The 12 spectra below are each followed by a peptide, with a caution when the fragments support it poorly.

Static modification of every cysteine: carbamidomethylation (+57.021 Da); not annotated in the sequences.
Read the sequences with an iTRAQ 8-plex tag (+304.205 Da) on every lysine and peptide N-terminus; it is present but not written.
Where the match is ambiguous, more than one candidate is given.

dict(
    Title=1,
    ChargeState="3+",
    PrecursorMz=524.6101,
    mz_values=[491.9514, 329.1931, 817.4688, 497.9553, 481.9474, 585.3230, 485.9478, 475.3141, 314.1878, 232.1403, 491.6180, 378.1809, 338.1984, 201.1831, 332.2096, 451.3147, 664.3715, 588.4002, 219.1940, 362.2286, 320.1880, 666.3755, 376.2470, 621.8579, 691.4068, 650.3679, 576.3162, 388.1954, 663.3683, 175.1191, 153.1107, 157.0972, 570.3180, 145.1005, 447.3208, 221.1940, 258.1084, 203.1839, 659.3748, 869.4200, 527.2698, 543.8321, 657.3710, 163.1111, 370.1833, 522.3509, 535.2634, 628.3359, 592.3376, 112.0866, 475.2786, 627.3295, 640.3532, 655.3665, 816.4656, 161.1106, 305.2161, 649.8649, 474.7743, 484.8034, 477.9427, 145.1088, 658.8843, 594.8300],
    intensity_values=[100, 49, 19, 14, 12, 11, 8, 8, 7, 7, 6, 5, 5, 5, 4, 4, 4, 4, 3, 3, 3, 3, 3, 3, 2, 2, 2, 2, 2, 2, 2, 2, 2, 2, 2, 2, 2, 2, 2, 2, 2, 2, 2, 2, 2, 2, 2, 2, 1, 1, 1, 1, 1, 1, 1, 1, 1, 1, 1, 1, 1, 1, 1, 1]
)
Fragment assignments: parent-H3PO4+++ (491.95), y6-H3PO4++ (329.19), b5 (817.47), b2 (475.31), y2 (232.14), y6++ (378.18), b3 (588.40), b1 (362.23), b9-H3PO4++ (621.86), b10-H3PO4++ (650.37), y4-H3PO4 (388.20), y1 (175.12), a2 (447.32), b7++ (543.83), y6-H3PO4 (657.37), Imm-R-NH3 (112.09), tag ion (305.22)
Candidates, best first:
1. GLLNDLRSS(ph)GR: 0.55
2. GLLNDLRS(ph)SGR: 0.45
Localization is not certain.
Measured neutral mass: 1570.808 Da

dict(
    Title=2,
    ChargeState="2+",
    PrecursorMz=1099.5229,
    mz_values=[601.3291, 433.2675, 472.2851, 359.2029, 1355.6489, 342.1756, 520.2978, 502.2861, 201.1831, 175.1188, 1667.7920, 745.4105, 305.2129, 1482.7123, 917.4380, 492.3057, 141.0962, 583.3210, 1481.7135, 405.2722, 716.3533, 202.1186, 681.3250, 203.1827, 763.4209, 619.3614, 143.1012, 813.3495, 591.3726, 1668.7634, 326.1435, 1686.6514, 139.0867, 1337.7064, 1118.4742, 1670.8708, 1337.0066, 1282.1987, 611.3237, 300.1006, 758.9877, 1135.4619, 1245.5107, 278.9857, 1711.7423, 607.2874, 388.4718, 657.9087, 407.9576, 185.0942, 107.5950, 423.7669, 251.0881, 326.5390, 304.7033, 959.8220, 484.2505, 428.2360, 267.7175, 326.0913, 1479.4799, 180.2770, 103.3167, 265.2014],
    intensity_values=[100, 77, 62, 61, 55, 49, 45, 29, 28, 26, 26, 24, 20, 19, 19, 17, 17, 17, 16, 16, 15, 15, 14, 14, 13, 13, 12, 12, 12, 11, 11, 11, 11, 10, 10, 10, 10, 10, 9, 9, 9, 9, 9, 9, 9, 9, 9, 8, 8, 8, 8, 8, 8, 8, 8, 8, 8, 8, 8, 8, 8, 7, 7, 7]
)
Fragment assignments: y5 (601.33), b1 (433.27), y4 (472.29), y3 (359.20), y12 (1355.65), y3-NH3 (342.18), b2 (520.30), b2-H2O (502.29), y1 (175.12), y16-H3PO4 (1667.79), b5-H3PO4 (745.41), tag ion (305.21), b11 (1482.71), y8 (917.44), a2 (492.31), y5-H2O (583.32), y14-H3PO4 (1481.71), a1 (405.27), y6 (716.35), b3 (619.36), a3 (591.37), internal PNN (326.14), internal PS (185.09)
Candidates, best first:
1. QSVGS(ph)PNNLSNDELPSR: 0.98
Bond coverage: 10 of 16
Measured neutral mass: 2197.031 Da

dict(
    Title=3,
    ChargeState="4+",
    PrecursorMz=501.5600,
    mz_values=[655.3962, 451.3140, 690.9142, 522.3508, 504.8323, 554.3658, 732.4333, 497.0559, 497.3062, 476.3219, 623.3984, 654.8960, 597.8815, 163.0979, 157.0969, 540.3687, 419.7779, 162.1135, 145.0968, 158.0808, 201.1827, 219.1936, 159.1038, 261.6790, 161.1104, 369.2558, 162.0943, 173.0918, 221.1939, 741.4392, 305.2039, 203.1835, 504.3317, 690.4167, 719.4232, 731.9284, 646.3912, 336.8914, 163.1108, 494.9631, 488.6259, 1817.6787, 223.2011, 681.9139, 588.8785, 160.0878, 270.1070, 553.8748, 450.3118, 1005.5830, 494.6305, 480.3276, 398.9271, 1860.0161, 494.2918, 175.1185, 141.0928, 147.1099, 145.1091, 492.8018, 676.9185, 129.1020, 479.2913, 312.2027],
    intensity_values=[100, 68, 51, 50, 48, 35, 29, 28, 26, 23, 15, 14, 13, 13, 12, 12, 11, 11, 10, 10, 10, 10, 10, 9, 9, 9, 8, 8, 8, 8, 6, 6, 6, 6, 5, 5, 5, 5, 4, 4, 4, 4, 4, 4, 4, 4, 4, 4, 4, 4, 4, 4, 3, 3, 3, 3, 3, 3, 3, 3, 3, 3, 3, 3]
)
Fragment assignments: b7++ (655.40), y1 (451.31), b8++ (690.91), y2 (522.35), b4++ (504.83), b5++ (554.37), b9-H2O++ (732.43), parent-H2O++++ (497.06), parent-NH3++++ (497.31), b3++ (476.32), y3 (623.40), b6++ (597.88), internal GV (157.10), b2++ (419.78), internal AT-CO (145.10), y2++ (261.68), b1++ (369.26), internal AT (173.09), b9++ (741.44), b7-H2O++ (646.39), b8-H2O++ (681.91), b6-H2O++ (588.88), internal GV-CO (129.10), y3++ (312.20)
Candidates, best first:
1. KTLGVSDATAK: 0.99
Bond coverage: 10 of 10
Measured neutral mass: 2002.211 Da

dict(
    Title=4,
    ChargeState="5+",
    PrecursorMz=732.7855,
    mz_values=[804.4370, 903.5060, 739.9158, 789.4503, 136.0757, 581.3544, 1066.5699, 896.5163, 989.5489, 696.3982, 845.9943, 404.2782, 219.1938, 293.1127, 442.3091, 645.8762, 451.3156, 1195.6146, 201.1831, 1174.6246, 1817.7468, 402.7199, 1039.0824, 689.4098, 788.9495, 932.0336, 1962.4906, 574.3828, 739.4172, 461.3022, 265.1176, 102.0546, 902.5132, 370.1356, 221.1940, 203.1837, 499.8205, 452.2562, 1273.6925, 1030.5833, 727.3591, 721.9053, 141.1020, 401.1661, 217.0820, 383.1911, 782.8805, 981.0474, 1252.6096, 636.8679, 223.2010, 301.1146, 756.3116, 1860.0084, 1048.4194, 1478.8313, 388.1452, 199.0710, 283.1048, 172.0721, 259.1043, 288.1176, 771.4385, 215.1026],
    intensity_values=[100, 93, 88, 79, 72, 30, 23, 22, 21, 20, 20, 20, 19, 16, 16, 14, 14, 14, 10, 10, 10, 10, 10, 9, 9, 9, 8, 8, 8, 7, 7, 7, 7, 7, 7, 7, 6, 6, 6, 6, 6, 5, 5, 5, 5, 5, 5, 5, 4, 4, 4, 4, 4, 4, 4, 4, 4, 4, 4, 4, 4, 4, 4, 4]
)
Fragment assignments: b5 (804.44), b6 (903.51), y7++ (739.92), y8++ (789.45), Imm-Y (136.08), y4++ (581.35), b7 (1066.57), y10++ (896.52), y12++ (989.55), y6++ (696.40), y9++ (845.99), b1 (404.28), internal YE (293.11), y2++ (442.31), y5++ (645.88), y1 (451.32), b8 (1195.61), y13++ (1039.08), b4 (689.41), y11++ (932.03), b3 (574.38), b2 (461.30), internal YE-CO (265.12), Imm-E (102.05), y3++ (499.82), internal GLDD (401.17), internal SE (217.08), y5-H2O++ (636.87), internal EGN (301.11), y7 (1478.83), internal EGNS (388.15), internal SE-H2O (199.07), internal EGN-H2O (283.10), internal GN (172.07), internal GNS (259.10), internal DAT (288.12), internal DV (215.10)
Candidates, best first:
1. VGLDDVYEGNSEVDATIVSTEYDKK picked at isotope +1: 0.95
Bond coverage: 21 of 24
Measured neutral mass: 3658.891 Da (M+1 peak)

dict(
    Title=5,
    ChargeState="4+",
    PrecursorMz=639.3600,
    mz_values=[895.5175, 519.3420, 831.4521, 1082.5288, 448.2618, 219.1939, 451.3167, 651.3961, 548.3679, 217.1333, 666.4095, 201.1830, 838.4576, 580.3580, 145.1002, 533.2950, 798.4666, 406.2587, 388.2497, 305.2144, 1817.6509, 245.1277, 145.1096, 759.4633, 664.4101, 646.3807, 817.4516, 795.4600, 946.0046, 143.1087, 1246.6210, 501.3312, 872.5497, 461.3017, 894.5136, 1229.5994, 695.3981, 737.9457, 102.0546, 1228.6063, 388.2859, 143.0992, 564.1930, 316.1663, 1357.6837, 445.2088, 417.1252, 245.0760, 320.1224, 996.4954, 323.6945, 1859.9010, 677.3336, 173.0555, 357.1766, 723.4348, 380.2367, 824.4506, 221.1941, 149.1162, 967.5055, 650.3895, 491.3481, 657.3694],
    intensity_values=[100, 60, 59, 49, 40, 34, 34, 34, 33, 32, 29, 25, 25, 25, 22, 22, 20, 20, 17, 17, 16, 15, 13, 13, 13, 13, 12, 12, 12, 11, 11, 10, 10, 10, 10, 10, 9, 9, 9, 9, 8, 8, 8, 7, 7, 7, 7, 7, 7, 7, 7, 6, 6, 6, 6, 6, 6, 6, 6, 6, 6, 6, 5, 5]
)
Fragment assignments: -
Candidates, best first: none found
Measured neutral mass: 2553.411 Da

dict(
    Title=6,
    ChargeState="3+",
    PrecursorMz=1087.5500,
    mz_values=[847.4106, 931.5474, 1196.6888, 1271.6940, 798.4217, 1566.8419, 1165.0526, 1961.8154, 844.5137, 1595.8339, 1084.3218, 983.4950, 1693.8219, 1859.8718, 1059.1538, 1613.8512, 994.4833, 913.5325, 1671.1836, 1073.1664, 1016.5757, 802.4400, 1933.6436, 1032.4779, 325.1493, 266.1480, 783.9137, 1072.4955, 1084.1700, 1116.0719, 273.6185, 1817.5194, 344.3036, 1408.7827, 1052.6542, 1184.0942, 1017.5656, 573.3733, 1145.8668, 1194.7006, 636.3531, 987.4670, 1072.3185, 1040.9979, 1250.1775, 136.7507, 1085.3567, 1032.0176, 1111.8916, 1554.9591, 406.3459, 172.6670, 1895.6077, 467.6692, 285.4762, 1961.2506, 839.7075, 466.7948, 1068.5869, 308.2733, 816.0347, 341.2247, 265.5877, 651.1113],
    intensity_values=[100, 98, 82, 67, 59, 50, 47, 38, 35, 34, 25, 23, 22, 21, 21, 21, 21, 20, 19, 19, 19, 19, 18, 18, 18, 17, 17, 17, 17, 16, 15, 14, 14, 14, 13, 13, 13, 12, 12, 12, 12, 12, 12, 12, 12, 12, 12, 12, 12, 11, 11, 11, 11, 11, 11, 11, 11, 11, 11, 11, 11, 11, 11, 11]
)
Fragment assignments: -
Candidates, best first: unknown
Measured neutral mass: 3259.628 Da

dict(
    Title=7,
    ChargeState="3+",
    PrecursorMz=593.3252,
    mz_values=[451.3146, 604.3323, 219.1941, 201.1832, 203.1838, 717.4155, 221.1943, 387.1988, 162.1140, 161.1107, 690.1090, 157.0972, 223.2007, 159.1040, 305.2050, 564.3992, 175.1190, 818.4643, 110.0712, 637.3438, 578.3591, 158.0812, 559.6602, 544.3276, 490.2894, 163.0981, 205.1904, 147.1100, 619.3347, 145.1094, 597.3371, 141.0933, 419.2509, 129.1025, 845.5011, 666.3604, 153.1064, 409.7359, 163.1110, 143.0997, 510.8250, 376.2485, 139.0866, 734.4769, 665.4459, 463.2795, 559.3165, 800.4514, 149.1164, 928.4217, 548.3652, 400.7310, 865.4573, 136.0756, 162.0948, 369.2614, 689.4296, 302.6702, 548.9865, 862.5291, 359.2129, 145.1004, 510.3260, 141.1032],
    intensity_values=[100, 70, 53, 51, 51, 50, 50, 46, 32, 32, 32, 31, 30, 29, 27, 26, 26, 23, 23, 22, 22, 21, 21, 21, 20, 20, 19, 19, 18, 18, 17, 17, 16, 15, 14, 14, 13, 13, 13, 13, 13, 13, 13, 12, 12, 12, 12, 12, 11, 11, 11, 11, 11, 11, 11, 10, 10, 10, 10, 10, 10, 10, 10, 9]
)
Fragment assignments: y1 (451.31), b3 (604.33), b4 (717.42), y2 (564.40), b5 (818.46), b2 (490.29), b1 (419.25), y3 (665.45), b5-H2O (800.45), a4 (689.43), y5-H3PO4 (862.53)
Candidates, best first:
1. NANLTQS(ph)TIK: 0.95
Bond coverage: 8 of 9
Measured neutral mass: 1776.954 Da

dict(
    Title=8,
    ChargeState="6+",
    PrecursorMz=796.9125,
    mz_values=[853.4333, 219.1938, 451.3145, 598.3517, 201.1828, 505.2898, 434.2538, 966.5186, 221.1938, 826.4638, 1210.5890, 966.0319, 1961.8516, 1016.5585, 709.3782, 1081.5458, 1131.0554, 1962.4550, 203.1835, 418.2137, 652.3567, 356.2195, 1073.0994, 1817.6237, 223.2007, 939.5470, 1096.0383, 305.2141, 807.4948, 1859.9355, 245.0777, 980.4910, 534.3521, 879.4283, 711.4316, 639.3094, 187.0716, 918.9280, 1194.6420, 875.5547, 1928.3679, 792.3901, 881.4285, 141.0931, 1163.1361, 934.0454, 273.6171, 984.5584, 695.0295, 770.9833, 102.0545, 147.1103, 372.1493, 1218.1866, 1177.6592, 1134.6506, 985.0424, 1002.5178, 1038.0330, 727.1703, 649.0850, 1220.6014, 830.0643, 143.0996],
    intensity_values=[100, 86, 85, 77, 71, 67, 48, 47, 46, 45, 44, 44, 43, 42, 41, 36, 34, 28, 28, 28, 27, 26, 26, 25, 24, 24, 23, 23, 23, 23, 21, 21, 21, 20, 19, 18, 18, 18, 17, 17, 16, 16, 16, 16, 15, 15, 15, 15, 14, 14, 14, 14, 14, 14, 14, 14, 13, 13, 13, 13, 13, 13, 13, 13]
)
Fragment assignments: b6 (853.43), y1 (451.31), y2 (598.35), b2 (505.29), b1 (434.25), b7 (966.52), y4 (826.46), b9 (1210.59), y11++ (966.03), y12++ (1016.56), b4 (709.38), b8 (1081.55), b16++ (1131.06), b3 (652.36), y3++ (356.22), y13++ (1073.10), y5 (939.55), tag ion (305.21), y8++ (807.49), internal DE (245.08), y2-CH4SO (534.35), y3 (711.43), internal DA (187.07), y16++ (1194.64), y5-CH4SO (875.55), y11-CH4SO++ (934.05), y12-CH4SO++ (984.56), Imm-E (102.05), internal DAQG (372.15), b13++ (1002.52), b14++ (1038.03)
Candidates, best first:
1. EAFGSGIDEVM(ox)KDADAQGGELTSDDKELLDLM(ox)K: 0.99
Bond coverage: 21 of 32
Measured neutral mass: 4775.431 Da

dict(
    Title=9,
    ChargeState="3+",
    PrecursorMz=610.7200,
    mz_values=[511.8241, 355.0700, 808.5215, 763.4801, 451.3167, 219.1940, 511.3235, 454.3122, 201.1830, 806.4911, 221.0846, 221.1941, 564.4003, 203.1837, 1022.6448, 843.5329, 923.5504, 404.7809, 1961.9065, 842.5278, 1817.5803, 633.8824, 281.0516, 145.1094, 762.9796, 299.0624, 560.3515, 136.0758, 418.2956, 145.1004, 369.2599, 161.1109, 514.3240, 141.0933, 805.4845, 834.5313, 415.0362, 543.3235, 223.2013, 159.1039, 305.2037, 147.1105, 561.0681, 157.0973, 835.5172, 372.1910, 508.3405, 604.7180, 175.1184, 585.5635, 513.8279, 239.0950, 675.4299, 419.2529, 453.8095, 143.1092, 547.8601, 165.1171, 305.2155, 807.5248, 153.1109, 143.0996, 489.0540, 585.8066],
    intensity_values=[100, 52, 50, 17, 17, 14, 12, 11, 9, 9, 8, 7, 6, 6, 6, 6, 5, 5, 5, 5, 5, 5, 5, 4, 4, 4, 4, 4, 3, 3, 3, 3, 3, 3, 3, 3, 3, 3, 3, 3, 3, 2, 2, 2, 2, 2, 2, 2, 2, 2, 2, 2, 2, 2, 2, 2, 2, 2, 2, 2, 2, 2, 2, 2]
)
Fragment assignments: b4++ (511.82), y1 (451.32), b3++ (454.31), y2 (564.40), b4 (1022.64), y5 (923.55), b2++ (404.78), b6++ (633.88), b5++ (560.35), b1++ (369.26), parent-H2O+++ (604.72), tag ion (305.22)
Candidates, best first:
1. KAVDPFLK: 0.99
Bond coverage: 7 of 7
Measured neutral mass: 1829.138 Da

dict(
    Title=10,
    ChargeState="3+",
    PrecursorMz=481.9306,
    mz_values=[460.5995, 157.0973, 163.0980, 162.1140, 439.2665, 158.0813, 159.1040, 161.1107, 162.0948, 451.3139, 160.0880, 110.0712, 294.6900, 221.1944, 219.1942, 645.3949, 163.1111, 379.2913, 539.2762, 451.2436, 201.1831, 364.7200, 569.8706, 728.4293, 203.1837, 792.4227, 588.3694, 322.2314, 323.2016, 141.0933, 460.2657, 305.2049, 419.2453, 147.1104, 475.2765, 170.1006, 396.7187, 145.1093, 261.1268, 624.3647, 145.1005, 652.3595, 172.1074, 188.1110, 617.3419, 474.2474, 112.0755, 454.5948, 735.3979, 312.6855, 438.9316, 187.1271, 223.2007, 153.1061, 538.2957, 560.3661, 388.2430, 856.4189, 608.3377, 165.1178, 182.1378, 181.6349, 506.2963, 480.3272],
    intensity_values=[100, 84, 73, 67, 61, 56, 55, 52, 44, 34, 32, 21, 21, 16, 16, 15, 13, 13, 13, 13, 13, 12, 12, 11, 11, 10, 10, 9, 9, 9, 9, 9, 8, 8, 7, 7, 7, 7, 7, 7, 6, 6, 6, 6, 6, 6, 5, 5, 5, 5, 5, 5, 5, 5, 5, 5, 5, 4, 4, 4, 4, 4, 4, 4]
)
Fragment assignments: -
Candidates, best first: no confident match
Measured neutral mass: 1442.770 Da

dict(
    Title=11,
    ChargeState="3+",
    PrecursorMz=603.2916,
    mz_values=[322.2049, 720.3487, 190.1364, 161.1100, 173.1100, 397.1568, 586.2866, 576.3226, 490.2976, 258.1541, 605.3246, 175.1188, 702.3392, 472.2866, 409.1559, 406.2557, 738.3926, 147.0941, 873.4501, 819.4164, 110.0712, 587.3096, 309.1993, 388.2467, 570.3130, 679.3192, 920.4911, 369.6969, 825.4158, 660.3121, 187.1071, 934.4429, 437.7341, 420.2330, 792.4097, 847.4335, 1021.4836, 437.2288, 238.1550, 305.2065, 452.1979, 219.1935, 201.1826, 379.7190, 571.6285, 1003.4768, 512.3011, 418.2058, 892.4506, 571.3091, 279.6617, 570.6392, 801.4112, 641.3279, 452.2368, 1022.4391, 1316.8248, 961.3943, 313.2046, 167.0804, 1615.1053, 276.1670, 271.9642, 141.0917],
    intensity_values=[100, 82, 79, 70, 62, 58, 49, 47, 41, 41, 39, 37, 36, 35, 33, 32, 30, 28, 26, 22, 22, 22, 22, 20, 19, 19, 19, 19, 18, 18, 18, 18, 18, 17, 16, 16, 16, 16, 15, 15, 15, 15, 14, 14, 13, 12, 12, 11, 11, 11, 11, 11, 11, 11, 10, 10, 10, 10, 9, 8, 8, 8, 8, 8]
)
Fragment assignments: y6 (720.35), b3-H3PO4 (576.32), y4 (490.30), y2-H2O (258.15), y5 (605.32), y1 (175.12), y6-H2O (702.34), y4-H2O (472.29), b1 (406.26), y7 (819.42), y5-H2O (587.31), y8 (934.44), y9 (1021.48), tag ion (305.21), y9-H2O (1003.48), parent-H3PO4+++ (570.64), y7-H2O (801.41), y2 (276.17)
Candidates, best first:
1. TTS(ph)LSDVDDTLTR: 0.45
2. TT(ph)SLSDVDDTLTR: 0.45
3. TTSLS(ph)DVDDTLTR: 0.05
Localization is not certain.
Measured neutral mass: 1806.853 Da

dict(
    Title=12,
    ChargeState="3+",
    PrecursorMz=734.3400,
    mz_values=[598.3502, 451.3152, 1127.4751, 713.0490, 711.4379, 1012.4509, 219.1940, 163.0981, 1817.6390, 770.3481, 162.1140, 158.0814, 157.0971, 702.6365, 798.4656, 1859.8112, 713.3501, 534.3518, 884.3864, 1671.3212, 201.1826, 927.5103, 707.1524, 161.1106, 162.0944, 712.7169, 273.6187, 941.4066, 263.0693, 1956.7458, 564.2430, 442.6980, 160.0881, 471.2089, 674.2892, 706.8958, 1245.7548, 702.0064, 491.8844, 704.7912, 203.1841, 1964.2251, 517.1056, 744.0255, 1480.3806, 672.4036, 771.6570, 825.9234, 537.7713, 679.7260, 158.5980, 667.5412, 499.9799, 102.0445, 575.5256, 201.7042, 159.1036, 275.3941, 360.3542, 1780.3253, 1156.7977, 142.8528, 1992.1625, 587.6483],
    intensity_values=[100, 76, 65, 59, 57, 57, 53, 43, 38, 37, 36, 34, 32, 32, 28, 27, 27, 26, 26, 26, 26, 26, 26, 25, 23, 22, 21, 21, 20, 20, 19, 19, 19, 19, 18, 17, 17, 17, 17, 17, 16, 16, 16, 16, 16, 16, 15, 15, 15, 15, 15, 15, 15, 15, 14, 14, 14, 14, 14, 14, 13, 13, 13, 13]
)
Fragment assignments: -
Candidates, best first: unidentified
Measured neutral mass: 2199.998 Da

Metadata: Sample source (organism): Phaeodactylum tricornutum. Spectra were acquired on LTQ Orbitrap Velos.